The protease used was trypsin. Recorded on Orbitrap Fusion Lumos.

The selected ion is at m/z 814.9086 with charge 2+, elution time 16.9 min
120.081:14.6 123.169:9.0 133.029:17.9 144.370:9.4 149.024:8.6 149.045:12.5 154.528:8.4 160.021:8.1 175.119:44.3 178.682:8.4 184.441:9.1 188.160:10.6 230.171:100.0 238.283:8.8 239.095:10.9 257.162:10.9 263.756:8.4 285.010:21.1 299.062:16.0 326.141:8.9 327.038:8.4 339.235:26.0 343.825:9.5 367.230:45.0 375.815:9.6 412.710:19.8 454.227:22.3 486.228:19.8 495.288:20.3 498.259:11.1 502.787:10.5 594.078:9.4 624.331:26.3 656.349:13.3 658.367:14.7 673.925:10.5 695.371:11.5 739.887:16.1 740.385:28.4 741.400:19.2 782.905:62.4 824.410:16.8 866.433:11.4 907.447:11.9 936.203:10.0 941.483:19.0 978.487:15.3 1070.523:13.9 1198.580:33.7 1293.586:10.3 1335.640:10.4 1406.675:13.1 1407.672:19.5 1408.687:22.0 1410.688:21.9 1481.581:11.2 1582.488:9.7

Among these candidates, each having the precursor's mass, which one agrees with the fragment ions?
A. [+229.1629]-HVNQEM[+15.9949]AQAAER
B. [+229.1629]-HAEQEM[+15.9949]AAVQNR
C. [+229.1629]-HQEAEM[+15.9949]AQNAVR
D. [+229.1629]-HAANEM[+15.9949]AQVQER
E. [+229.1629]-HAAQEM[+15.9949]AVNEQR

[+229.1629]-HQEAEM[+15.9949]AQNAVR, listed as C.

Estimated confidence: almost certain
Fragment assignments:
175.119  y1
230.171  tag ion
257.162  y2-17
339.235  a1
367.230  b1
486.228  b6(2+)
495.288  b2
624.331  b3
658.367  y6
695.371  b4
741.400  y7-64
782.905  parent-64(2+)
824.410  b5
907.447  b6-64
941.483  y9-64
978.487  b7-64
1070.523  y10-64
1198.580  y11-64